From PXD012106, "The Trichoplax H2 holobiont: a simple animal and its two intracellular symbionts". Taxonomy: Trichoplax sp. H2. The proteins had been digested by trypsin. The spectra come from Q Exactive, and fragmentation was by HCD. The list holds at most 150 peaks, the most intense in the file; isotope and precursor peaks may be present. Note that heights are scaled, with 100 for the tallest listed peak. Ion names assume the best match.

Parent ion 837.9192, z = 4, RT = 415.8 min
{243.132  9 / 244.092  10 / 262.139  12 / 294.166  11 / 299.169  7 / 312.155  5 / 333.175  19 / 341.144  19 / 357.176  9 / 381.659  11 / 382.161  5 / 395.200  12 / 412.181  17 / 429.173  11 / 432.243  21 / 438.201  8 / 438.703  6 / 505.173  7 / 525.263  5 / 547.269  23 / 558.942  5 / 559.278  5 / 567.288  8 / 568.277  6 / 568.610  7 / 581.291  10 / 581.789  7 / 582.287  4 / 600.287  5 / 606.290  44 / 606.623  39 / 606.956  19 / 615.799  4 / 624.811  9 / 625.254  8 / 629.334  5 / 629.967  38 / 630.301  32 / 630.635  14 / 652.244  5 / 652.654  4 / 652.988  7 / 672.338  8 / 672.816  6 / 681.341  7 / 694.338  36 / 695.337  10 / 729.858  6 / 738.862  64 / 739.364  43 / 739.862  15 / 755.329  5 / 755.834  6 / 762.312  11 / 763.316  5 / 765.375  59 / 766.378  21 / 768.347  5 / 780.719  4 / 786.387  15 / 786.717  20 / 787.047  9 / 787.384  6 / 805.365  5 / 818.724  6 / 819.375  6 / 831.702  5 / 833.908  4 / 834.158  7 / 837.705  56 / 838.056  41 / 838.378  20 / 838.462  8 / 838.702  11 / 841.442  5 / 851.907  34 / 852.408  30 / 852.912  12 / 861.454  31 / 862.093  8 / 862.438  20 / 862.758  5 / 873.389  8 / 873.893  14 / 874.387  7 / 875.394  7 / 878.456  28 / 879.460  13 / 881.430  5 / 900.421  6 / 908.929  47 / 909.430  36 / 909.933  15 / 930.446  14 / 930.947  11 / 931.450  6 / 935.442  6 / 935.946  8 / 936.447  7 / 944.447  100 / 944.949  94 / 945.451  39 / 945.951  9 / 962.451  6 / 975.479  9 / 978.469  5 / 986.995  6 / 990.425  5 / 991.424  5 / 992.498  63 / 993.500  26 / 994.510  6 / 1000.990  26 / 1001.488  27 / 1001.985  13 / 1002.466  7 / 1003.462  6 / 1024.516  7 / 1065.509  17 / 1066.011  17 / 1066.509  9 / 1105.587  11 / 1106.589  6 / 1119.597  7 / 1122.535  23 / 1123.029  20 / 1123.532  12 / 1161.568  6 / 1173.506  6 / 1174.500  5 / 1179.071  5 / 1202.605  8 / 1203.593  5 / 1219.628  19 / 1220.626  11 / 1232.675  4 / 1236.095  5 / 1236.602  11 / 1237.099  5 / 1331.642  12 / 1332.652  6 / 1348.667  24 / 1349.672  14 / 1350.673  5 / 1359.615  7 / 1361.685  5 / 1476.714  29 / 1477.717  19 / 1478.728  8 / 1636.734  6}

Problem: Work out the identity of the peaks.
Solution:
243.132  int. EL
244.092  int. EN
262.139  y2
294.166  b2
299.169  int. NAI
333.175  y3
341.144  int. PEN
357.176  int. IEN
412.181  int. PENA
432.243  y4
525.263  b13^3+
547.269  y5
568.277  b14^3+
568.610  b14^3+ M+1
581.291  b9^2+
581.789  b9^2+ M+1
582.287  b9^2+ M+2
606.290  b15^3+
606.623  b15^3+ M+1
606.956  b15^3+ M+2
615.799  b10-H2O^2+
624.811  b10^2+
629.967  b16^3+
630.301  b16^3+ M+1
630.635  b16^3+ M+2
672.338  b11-H2O^2+
681.341  b11^2+
694.338  y6
695.337  y6 M+1
729.858  b12-H2O^2+
738.862  b12^2+
739.364  b12^2+ M+1
739.862  b12^2+ M+2
765.375  y7
766.378  y7 M+1
786.387  b20^3+
786.717  b20^3+ M+1
787.047  b20^3+ M+2
787.384  b20^3+ M+3
851.907  b14^2+
852.408  b14^2+ M+1
852.912  b14^2+ M+2
861.454  b7
862.093  b22^3+
878.456  y8
879.460  y8 M+1
900.421  b15-NH3^2+
908.929  b15^2+
909.430  b15^2+ M+1
909.933  b15^2+ M+2
935.442  b16-H2O^2+
935.946  b16-NH3^2+
936.447  b16-NH3^2+ M+1
944.447  b16^2+
944.949  b16^2+ M+1
945.451  b16^2+ M+2
945.951  b16^2+ M+3
975.479  y9-NH3
992.498  y9
993.500  y9 M+1
994.510  y9 M+2
1000.990  b17^2+
1001.488  b17^2+ M+1
1001.985  b17^2+ M+2
1024.516  b8
1065.509  b18^2+
1066.011  b18^2+ M+1
1066.509  b18^2+ M+2
1105.587  y10
1106.589  y10 M+1
1122.535  b19^2+
1123.029  b19^2+ M+1
1123.532  b19^2+ M+2
1161.568  b9
1179.071  b20^2+
1202.605  y11-NH3
1219.628  y11
1220.626  y11 M+1
1236.095  b21^2+
1236.602  b21^2+ M+1
1237.099  b21^2+ M+2
1331.642  y12-NH3
1332.652  y12-NH3 M+1
1348.667  y12
1349.672  y12 M+1
1350.673  y12 M+2
1361.685  b11
1476.714  b12
1477.717  b12 M+1
1478.728  b12 M+2

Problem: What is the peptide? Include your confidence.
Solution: HRPELLDYHSLDPENAIENLNLAFDVADK
Confidence in the match: 99%
Not ruled out: n/a